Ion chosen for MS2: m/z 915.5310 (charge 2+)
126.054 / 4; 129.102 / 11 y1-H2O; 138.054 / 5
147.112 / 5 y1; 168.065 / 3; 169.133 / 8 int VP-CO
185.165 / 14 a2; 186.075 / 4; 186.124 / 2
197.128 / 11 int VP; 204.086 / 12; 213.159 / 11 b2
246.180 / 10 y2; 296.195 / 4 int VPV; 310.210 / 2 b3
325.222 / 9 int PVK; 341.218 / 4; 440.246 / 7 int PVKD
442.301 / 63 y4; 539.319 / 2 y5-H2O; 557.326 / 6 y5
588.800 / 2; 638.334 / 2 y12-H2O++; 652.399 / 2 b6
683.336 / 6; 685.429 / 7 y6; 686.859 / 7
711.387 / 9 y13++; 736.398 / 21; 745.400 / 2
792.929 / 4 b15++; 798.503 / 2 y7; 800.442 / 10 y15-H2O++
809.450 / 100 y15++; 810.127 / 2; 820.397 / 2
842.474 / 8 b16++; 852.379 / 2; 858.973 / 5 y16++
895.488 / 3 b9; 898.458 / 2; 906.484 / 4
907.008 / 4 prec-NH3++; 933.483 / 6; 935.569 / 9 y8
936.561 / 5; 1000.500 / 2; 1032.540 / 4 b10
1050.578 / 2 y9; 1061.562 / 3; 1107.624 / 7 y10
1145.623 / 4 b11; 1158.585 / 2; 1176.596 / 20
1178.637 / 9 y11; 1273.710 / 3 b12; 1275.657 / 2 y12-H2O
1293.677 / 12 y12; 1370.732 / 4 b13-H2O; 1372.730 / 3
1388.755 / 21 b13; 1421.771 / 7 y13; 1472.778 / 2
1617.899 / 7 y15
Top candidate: IVPVKDAGDHIKDPVVK (99%)
Theoretical neutral mass: 1829.0411 Da
Precursor error: +3.5 ppm
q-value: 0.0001
Order not fixed by the main ion series: P14-V15

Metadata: Protein digestion was performed with trypsin.